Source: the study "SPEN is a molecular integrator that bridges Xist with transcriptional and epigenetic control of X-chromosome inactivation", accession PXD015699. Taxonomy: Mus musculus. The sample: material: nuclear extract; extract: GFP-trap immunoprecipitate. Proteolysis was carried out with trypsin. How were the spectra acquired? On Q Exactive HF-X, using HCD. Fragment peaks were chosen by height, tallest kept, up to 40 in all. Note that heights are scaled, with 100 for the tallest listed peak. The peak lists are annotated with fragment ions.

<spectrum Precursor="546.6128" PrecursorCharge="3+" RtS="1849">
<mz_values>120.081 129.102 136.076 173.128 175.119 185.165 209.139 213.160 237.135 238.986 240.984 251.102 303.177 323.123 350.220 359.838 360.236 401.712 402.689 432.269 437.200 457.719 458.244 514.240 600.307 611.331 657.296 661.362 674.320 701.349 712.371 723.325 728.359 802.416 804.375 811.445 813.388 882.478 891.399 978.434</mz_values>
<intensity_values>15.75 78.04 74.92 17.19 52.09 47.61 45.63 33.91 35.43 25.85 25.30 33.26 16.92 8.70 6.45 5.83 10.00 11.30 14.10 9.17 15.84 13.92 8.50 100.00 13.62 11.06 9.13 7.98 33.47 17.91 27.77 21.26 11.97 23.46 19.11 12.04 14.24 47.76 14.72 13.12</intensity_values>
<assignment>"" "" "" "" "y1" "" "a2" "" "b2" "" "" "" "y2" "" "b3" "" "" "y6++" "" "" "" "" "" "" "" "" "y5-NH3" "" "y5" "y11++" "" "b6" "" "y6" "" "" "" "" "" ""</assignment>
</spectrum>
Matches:
1. HVIEDEIKQNEQR (confidence 0.99)
Mods: none; Elemental formula: C68H112N22O25; Calculated monoisotopic mass: 1636.8169 Da; Intensity explained: 27%; Bonds covered: 7 of 12; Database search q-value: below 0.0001; From protein: Adenomatous polyposis coli protein (Apc, Q61315); Position in protein: 1052-1064; Taxon: Mus musculus; Order not shown by the fragments: H1-V2, E4-E6, Q9-E11